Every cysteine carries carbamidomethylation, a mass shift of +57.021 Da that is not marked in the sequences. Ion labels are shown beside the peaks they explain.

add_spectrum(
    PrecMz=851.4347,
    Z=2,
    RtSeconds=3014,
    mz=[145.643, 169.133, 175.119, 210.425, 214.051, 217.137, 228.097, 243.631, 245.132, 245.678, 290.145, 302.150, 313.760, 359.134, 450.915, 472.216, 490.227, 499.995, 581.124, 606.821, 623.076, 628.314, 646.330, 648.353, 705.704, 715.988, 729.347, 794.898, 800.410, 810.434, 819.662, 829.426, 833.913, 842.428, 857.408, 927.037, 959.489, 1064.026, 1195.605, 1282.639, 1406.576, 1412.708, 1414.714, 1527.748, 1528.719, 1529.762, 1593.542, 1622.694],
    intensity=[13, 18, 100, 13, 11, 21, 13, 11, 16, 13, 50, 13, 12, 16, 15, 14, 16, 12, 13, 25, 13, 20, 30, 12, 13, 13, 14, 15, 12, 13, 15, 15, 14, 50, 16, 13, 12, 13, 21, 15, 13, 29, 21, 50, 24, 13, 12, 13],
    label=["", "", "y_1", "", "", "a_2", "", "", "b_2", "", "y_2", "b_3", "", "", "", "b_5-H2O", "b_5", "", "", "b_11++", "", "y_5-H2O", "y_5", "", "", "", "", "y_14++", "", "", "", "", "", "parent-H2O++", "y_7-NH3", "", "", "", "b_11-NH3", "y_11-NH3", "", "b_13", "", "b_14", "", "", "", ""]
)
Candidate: IMGTSPLQIDRAEDR
Certainty: high
Molecular formula: C70H120N22O25S
Theoretical neutral mass: 1700.8516 Da
Share of listed intensity explained: 54%
Protein match: Carbamoyl-phosphate synthase [ammonia], mitochondrial (Cps1, Q8C196)
Organism: Mus musculus
Stretches of unproven order: T4-S5, P6-D10, A12-E13

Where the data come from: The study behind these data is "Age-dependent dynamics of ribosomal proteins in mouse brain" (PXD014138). This sample is of Mus musculus origin. Experimental condition: strain: CD-1 IGS. Protein digestion was performed with trypsin. Spectrometer: Orbitrap Fusion.